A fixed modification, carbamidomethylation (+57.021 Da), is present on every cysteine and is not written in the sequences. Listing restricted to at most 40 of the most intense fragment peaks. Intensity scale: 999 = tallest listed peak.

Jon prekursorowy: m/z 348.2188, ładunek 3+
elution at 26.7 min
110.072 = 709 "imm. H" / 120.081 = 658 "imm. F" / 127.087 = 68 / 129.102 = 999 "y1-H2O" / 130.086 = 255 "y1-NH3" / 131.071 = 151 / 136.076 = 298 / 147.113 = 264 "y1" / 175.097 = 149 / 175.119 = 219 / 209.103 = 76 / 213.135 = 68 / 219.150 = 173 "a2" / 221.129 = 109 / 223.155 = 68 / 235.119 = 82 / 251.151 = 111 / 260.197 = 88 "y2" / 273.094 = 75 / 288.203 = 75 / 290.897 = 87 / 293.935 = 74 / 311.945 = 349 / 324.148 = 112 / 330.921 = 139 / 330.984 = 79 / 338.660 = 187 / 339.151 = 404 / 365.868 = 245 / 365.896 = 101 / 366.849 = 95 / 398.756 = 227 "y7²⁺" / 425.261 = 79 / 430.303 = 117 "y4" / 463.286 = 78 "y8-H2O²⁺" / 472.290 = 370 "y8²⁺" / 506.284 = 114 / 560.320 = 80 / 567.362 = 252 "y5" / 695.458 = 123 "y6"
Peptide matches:
1. VFTKHGLLK, probability 0.99
Monoisotopic mass: 1041.6335 Da
Source protein: GrpE protein homolog 1, mitochondrial (GRPEL1, Q9HAV7)
Protein positions: 154-162
Taxon: Homo sapiens
Order taken from the database: G6-L7

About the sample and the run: Species sampled: Homo sapiens. Experimental condition: strain: K562; material: cytoplasmic fraction; extract: total protein; method: nanoLC-MS/MS Q Exactive Plus, data-dependent. The enzyme used for digestion was trypsin. The spectra were recorded with HCD fragmentation.